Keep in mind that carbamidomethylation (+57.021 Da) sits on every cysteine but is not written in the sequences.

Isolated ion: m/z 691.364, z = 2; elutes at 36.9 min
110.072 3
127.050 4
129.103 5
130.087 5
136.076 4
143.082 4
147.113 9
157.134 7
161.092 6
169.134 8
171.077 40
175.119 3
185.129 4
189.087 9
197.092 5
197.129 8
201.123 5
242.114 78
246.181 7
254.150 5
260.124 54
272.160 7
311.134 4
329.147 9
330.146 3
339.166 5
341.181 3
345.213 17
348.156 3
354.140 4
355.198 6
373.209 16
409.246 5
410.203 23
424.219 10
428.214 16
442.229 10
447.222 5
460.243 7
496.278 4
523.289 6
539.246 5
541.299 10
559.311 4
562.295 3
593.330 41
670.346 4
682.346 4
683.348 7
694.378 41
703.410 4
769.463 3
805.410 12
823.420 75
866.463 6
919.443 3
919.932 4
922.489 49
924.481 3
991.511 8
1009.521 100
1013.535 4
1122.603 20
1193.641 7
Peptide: TSALSVETPSYVK (0.99)
Modifications: none | Calculated monoisotopic mass: 1380.7137 Da | From protein: Mucin-20 (MUC20, Q8N307) | Position in protein: 533-545 | Species: Homo sapiens | Observed mass: 1380.713 Da | Residues the ladder does not order: T1-S2
Labelled peaks: y1-H2O = 129.103 | y1-NH3 = 130.087 | immonium Y = 136.076 | y1 = 147.113 | int(AL-CO) = 157.134 | a2 = 161.092 | b2-H2O = 171.077 | int(AL) = 185.129 | b2 = 189.087 | int(LS) = 201.123 | b3-H2O = 242.114 | y2 = 246.181 | int(SAL-H2O) = 254.150 | b3 = 260.124 | int(SAL) = 272.160 | int(PSY-H2O) = 330.146 | a4 = 345.213 | int(PSY) = 348.156 | b4-H2O = 355.198 | b4 = 373.209 | y3 = 409.246 | b5-H2O = 442.229 | int(PSYV) = 447.222 | b5 = 460.243 | y4 = 496.278 | b6-H2O = 541.299 | b6 = 559.311 | y5 = 593.330 | b7-H2O = 670.346 | y6 = 694.378 | y7-H2O = 805.410 | y7 = 823.420 | y8 = 922.489 | y9-H2O = 991.511 | y9 = 1009.521 | y10 = 1122.603 | y11 = 1193.641

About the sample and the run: Material from Homo sapiens was analysed. Peptide fragmentation: HCD.